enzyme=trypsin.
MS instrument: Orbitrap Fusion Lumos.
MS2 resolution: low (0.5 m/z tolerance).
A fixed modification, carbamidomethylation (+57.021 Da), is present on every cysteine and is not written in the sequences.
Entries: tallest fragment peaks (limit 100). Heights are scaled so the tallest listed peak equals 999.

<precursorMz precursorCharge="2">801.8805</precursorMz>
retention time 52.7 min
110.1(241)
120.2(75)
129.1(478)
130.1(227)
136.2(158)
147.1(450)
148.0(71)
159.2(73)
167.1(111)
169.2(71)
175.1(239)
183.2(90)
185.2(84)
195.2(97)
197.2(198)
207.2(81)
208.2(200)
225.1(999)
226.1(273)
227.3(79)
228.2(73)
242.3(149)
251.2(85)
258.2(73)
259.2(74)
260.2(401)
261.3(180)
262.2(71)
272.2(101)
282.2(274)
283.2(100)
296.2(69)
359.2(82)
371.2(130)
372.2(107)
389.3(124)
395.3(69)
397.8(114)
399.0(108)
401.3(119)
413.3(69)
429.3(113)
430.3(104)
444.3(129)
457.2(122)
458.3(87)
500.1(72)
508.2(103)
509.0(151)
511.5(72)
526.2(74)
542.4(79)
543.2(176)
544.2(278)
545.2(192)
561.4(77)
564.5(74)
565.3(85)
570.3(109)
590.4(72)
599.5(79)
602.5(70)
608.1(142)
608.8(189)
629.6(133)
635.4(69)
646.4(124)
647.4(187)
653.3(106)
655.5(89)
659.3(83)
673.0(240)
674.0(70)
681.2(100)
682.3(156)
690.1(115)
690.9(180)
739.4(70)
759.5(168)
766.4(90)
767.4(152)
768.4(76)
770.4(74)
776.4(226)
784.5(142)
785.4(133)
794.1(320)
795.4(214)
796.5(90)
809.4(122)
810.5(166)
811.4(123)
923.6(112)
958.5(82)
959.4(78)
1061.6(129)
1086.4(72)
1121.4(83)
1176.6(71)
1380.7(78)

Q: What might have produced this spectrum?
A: SHGFDHLYGAEELK
P(correct): 99%
Also possible: none close

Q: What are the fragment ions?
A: 110.1 [H immonium], 120.2 [F immonium], 129.1 [y1-H2O], 136.2 [Y immonium], 147.1 [y1], 225.1 [b2], 242.3 [y2-H2O], 260.2 [y2], 282.2 [b3], 371.2 [y3-H2O], 389.3 [y3], 397.8 [b7++], 429.3 [b4], 526.2 [b5-H2O], 544.2 [b5], 646.4 [y6], 653.3 [a6], 681.2 [b6], 690.1 [y12++], 766.4 [a7], 776.4 [b7-H2O], 809.4 [y7]

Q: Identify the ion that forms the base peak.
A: m/z: 225.1 | Ion: b2 | Description: the first 2 residues (SH), charge 1+

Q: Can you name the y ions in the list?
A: y1, y2, y3, y6, y7 and y12.

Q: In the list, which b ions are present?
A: b2, b3, b4, b5, b6 and b7.

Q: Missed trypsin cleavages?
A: It has none.